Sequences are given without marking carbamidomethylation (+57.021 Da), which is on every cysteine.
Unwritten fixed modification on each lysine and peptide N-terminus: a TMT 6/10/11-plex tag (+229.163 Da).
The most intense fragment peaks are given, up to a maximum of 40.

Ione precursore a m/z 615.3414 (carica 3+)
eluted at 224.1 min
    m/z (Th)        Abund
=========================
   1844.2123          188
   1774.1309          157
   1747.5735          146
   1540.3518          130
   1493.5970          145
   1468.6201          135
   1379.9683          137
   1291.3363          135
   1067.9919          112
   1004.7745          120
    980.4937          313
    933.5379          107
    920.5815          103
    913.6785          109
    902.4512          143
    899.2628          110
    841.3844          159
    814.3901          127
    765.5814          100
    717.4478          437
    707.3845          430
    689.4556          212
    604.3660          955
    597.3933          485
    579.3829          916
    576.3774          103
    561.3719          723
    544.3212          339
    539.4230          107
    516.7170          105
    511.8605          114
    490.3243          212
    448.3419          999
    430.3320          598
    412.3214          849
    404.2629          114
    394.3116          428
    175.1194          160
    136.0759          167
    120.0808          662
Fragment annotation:
- imm F, 120.0808
- imm Y, 136.0759
- y_1+, 175.1194
- b_2+, 490.3243
- y_5+, 544.3212
- a_3+, 576.3774
- b_3+, 604.3660
- a_4+, 689.4556
- y_6+, 707.3845
- b_4+, 717.4478
- y_8+, 980.4937
Peptide matches:
1. LFNLFCLYGNVVR | 99%
Modifications: only the fixed ones
Elemental formula: C84[13C]4H135N20[15N]O20S
Calculated monoisotopic mass: 1843.0018 Da
Precursor error: +0.3 ppm
Cleavages seen: 7 of 12
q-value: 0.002
Precursor neutral mass: 1843.002 Da

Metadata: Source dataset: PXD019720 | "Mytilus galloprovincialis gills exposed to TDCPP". Source species: Mytilus galloprovincialis. Protein digestion was performed with trypsin. The mass spectrometer used for acquisition was LTQ Orbitrap Elite.